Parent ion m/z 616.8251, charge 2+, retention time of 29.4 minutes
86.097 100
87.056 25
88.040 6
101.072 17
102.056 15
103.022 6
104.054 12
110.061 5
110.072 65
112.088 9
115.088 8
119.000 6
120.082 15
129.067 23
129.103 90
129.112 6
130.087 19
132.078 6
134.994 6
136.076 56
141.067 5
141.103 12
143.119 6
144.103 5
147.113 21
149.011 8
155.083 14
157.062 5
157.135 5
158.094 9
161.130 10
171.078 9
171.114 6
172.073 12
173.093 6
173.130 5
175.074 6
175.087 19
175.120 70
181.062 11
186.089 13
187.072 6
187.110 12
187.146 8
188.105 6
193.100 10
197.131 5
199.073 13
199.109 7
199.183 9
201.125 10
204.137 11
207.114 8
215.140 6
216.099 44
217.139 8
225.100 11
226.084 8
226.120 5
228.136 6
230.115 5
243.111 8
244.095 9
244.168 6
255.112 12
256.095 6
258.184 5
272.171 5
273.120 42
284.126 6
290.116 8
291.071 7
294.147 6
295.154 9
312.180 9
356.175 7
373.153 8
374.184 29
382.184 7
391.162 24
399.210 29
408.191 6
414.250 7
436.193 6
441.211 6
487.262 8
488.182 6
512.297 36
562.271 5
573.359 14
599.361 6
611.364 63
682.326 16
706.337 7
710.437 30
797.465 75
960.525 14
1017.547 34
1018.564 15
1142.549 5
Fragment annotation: y1 +R (175.120), y2 +H (312.180), y3 +S (399.210), y4 +I (512.297), y5 +V (611.364), y6 +V (710.437), y7 +S (797.465), y8 +Y (960.525), y9 +G (1017.547), b2 +TN (216.099), b3 +G (273.120), y1-NH3 (158.094), y2-NH3 (295.154), y3-NH3 (382.184), b2-NH3 (199.073), b3-H2O (255.112), b3-NH3 (256.095), a2 (188.105), internal NG (172.073), internal IS-CO (173.130), internal SV (187.110), internal IS (201.125), internal SH (225.100), imm. L/I (86.097), imm. N (87.056), imm. H (110.072), imm. R-NH3 (112.088), imm. Y (136.076)
Rank 1: TNGYSVVISHR (prob. 0.99)
Chemical formula: C53H85N17O17 | Calculated mass: 1231.6309 Da | Cleavages seen: 9 of 10 | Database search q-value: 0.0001 | Measured neutral mass: 1231.636 Da

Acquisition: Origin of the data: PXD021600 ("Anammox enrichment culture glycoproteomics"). Species in the dataset: Candidatus Kuenenia stuttgartensis and Candidatus Brocadia sapporoensis. Conditions of this sample: material: enrichment culture biomass. Digested with trypsin. Acquisition details: instrument Q Exactive, fragmentation HCD.